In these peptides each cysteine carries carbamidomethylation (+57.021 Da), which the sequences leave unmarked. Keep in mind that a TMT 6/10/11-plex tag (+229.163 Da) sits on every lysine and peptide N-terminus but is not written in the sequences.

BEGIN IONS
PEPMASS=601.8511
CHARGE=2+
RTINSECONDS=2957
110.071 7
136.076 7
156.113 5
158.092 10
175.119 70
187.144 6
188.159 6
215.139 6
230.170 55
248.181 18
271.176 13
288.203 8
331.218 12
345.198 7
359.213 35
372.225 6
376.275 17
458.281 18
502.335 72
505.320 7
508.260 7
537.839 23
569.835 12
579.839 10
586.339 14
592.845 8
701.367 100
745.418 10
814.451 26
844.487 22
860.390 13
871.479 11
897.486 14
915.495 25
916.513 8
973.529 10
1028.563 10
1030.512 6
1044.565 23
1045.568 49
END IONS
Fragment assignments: [(175.12, "y1"), (288.20, "y2"), (502.34, "y4"), (745.42, "y6"), (844.49, "y7"), (359.21, "b1"), (458.28, "b2"), (586.34, "b3"), (701.37, "b4"), (814.45, "b5"), (915.50, "b6"), (158.09, "y1-NH3"), (271.18, "y2-NH3"), (372.23, "y3-NH3"), (897.49, "b6-H2O"), (331.22, "a1"), (592.85, "prec-H2O^2"), (187.14, "int. LT-CO"), (215.14, "int. LT"), (230.17, "cleaved tag")]
Rank 1: EVQDLTLR
P(correct): 99%
Other candidates: none in contention
Mods: only the fixed ones; Molecular formula: C49[13C]4H92N13[15N]O17; Theoretical neutral mass: 1201.6869 Da; Precursor mass error: +0.6 ppm; Cleavages seen: 7 of 7; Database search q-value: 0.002; Species: Mus musculus; Measured neutral mass: 1201.688 Da

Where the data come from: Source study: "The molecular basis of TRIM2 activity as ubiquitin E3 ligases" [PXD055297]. Species listed for the study: Homo sapiens and Mus musculus. Peptides were generated by digestion with trypsin. Fragmentation was carried out by HCD.